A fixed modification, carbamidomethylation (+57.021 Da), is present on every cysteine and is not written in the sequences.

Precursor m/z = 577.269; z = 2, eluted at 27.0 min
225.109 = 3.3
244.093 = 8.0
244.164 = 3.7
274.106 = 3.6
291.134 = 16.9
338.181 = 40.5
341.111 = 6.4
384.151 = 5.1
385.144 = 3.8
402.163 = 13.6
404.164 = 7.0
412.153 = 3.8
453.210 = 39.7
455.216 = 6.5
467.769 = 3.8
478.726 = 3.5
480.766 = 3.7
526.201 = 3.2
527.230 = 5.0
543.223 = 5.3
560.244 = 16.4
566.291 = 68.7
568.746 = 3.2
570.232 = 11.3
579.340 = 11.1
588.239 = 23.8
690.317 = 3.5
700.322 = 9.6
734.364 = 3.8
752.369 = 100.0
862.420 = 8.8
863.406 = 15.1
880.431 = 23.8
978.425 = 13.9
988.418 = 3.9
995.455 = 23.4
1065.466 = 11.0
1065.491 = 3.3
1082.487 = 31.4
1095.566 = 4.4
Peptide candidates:
#1 ASDQWIDYR [confident, 99%]
PTMs: none
Formula: C51H72N14O17
Theoretical neutral mass: 1152.5200 Da
Matched intensity: 79%
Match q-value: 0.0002
Protein match: TonB dependent receptor (CCNA_03615, A0A0H3CDK2)
Position in protein: 608-616
Organism: Caulobacter vibrioides
Measured neutral mass: 1152.523 Da
Termini: one end was not made by the enzyme
Assignments: [(244.093, "int. DQ"), (338.181, "y2"), (384.151, "b4-H2O"), (402.163, "b4"), (453.210, "y3"), (560.244, "a5"), (566.291, "y4"), (570.232, "b5-H2O"), (588.239, "b5"), (734.364, "y5-H2O"), (752.369, "y5"), (862.420, "y6-H2O"), (863.406, "y6-NH3"), (880.431, "y6"), (978.425, "y7-NH3"), (995.455, "y7"), (1065.466, "y8-NH3"), (1082.487, "y8")]

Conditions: Source species: Caulobacter vibrioides NA1000. Experimental condition: strain: NA1000; medium: PYE. Digestion protease: trypsin. The instrument used was timsTOF Pro.